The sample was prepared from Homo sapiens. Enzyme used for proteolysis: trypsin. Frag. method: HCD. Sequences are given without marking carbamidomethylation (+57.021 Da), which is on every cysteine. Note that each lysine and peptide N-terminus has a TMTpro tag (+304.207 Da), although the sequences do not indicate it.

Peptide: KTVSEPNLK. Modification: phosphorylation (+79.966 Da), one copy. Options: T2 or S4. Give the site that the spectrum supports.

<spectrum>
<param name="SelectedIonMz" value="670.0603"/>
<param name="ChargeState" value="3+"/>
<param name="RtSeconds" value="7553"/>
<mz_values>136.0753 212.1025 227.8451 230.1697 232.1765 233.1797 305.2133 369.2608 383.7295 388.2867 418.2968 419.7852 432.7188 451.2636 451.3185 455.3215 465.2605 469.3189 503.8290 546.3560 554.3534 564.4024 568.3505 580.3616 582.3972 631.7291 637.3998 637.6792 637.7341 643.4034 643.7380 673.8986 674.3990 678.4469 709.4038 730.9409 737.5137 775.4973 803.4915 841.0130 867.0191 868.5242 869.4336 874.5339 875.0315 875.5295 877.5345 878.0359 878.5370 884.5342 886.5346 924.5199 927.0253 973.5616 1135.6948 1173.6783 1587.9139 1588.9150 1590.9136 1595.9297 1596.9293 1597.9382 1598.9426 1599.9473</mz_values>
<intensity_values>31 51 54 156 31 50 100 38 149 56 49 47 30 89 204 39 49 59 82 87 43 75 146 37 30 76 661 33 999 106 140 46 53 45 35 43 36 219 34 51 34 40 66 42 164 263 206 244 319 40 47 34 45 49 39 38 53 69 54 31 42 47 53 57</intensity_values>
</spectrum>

Answer: S4 (KTVS(ph)EPNLK). Take b2++ at 419.7852 and b3++ at 469.3189: this evidence fits S4 and not T2.

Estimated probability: 99%
Fragment matches: 637.7341 -> parent-H3PO4+++ iso1, 637.3998 -> parent-H3PO4+++, 775.4973 -> y4+, 451.3185 -> y1+, 568.3505 -> b5-H3PO4++, 305.2133 -> whole tag, 503.8290 -> b4-H3PO4++, 564.4024 -> y2+, 469.3189 -> b3++, 674.3990 -> b7-H3PO4++ iso1, 973.5616 -> y6-H3PO4+, 886.5346 -> y5-H2O+, 419.7852 -> b2++, 673.8986 -> b7-H3PO4++, 678.4469 -> y3+, 1135.6948 -> b5-H3PO4+, 369.2608 -> b1++, 1173.6783 -> y8-H3PO4+, 737.5137 -> b1+